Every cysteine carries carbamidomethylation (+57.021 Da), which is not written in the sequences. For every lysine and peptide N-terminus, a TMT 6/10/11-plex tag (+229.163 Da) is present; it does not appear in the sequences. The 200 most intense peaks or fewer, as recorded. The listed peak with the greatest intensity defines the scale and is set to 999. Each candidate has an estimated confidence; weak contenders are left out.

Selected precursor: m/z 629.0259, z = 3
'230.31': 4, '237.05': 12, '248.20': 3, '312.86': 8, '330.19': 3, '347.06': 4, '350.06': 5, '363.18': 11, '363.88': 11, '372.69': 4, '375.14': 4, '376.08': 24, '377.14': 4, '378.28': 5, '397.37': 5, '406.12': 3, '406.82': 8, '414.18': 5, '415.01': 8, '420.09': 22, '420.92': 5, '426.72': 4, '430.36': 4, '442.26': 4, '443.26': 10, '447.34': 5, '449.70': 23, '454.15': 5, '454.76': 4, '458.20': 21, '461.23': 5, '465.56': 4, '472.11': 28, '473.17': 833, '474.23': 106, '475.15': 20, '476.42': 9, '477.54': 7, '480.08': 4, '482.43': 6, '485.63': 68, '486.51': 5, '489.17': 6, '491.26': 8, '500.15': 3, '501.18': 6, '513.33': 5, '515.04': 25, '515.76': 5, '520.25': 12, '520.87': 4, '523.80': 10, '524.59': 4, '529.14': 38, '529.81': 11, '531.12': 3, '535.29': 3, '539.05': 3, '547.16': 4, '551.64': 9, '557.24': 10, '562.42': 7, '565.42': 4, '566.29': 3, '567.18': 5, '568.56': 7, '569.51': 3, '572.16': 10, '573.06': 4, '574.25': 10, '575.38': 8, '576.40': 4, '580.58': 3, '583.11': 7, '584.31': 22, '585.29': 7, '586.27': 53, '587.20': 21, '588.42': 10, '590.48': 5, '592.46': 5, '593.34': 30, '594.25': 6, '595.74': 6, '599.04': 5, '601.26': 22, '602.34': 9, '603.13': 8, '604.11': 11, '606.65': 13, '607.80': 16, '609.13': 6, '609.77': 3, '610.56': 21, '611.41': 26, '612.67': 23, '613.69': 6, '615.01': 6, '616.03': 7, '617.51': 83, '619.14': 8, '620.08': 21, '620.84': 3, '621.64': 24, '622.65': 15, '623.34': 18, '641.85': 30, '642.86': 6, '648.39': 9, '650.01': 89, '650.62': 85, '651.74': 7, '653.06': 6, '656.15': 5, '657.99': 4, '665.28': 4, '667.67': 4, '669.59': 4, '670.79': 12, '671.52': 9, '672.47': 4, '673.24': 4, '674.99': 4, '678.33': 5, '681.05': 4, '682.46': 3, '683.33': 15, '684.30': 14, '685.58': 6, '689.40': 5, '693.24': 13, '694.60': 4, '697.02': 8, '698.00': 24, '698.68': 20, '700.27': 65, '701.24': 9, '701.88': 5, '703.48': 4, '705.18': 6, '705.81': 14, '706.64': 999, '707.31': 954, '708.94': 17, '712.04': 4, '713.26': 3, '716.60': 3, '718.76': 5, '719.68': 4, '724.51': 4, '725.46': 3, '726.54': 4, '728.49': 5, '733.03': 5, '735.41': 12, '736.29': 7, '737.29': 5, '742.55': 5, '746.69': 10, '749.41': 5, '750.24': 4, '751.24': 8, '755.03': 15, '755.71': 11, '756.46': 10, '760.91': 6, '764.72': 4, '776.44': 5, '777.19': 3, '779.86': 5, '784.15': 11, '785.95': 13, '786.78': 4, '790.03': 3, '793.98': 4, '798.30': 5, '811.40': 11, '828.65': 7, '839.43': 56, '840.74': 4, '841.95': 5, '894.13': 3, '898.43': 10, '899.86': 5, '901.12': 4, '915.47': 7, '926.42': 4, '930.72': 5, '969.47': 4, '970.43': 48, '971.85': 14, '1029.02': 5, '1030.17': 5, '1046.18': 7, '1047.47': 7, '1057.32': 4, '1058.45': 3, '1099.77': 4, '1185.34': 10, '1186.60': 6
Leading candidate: PSSQPIMSQNLPK
Reliability: very high
Precursor mass error: +0.7 ppm
Explained intensity: 50%
Protein: SLIT-ROBO Rho GTPase-activating protein 2 (Srgap2, Q91Z67)
Residues: 875-887
Taxon: Mus musculus
Measured neutral mass: 1884.056 Da
Residues whose order the peaks leave open: P1-I6
Fragment annotation: y1 376.08; y1+i 377.14; b6^2 420.09; y6^2 458.20; y2 473.17; y2+i 474.23; b7^2 485.63; b8^2 529.14; b9-H2O^2 584.31; y3 586.27; y3+i 587.20; b9^2 593.34; a4 601.26; b10^2 650.01; y4 700.27; y4+i 701.24; b11^2 706.64; b6 839.43; b7 970.43

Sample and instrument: Organisms in this study: Homo sapiens and Mus musculus. Experimental condition: material: hippocampus; tmt channels: Ubqln2 knockout and wild type littermates mixed; method: TMT10-plex SPS-MS3, Orbitrap Fusion; fraction: 10. Protein digestion was performed with trypsin. The fragments were produced by CID. Expect fragment mass errors of up to 0.5 m/z.